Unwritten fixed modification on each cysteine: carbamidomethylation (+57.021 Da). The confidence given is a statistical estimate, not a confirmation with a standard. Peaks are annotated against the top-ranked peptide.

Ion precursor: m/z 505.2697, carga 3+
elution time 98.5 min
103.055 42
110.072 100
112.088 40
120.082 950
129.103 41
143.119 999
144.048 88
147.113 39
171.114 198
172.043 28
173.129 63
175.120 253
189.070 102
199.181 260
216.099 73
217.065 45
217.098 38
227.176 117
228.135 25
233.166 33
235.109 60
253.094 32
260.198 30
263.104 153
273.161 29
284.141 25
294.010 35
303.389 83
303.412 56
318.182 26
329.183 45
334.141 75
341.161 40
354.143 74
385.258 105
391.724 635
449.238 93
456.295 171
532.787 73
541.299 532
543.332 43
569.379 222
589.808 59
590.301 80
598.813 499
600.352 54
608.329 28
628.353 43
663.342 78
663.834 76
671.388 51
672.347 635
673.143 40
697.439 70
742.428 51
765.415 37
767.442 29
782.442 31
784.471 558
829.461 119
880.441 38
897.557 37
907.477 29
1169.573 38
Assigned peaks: 110.072 is immonium H; 112.088 is immonium R-NH3; 120.082 is immonium F; 143.119 is a2; 171.114 is b2; 175.120 is y1; 216.099 is internal-QS; 235.109 is internal-FD-CO; 253.094 is internal-DH; 263.104 is internal-FD; 318.182 is b3; 334.141 is internal-FDA; 391.724 is y6 2+; 449.238 is y7 2+; 532.787 is y9-NH3 2+; 541.299 is y9 2+; 589.808 is y10-H2O 2+; 590.301 is y10-NH3 2+; 598.813 is y10 2+; 628.353 is y5-NH3; 663.342 is y11-H2O 2+; 663.834 is y11-NH3 2+; 672.347 is y11 2+; 765.415 is y6-NH3; 782.442 is y6; 880.441 is y7-NH3
Leading candidate: GLFDALDHQSVRR (secure)
Chemical formula: C65H104N22O20; Theoretical neutral mass: 1512.7797 Da; Precursor error: +5.0 ppm; Intensity explained: 66%; Cleavages seen: 6 of 12; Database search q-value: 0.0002; Source protein: Cytochrome c1, heme protein, mitochondrial (Cyt-c1, Q9VRL0); Measured neutral mass: 1512.787 Da; Order taken from the database: G1-L2, A5-L6, H8-R12

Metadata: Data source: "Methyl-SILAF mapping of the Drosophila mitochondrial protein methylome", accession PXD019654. Species: Drosophila melanogaster. Proteins were proteolysed with trypsin. The method of fragmentation was HCD.